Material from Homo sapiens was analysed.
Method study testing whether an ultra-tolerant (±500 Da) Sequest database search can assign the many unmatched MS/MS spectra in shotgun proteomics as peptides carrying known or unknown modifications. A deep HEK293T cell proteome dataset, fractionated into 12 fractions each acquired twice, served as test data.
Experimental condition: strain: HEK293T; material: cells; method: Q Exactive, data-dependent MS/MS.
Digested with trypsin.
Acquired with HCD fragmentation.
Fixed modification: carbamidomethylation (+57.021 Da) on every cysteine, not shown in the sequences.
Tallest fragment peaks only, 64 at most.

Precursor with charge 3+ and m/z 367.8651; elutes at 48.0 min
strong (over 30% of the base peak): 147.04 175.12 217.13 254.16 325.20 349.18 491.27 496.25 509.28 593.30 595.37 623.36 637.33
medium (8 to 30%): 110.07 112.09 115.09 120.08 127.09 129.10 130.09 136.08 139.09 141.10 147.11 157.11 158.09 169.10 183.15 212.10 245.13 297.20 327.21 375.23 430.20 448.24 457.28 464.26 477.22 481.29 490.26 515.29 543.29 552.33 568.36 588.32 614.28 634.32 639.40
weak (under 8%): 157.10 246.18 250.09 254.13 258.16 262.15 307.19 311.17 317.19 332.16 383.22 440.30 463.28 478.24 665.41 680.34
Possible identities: {"RPAPSPFSSR": "99%"}
Calculated mass: 1100.5727 Da; Mass error: +0.7 ppm; Share of listed intensity explained: 48%; Precursor neutral mass: 1100.573 Da; Residues the ladder does not order: R1-P2
Annotation:
175.12 y_1+
262.15 y_2+
349.18 y_3+
496.25 y_4+
593.30 y_5+
680.34 y_6+
254.16 b_2+
325.20 b_3+
509.28 b_5+
157.11 y_1-H2O+
158.09 y_1-NH3+
245.13 y_2-NH3+
332.16 y_3-NH3+
478.24 y_4-H2O+
307.19 b_3-H2O+
491.27 b_5-H2O+
588.32 b_6-H2O+
297.20 a_3+
481.29 a_5+
141.10 int PA-CO
169.10 int PA
112.09 imm R-NH3
120.08 imm F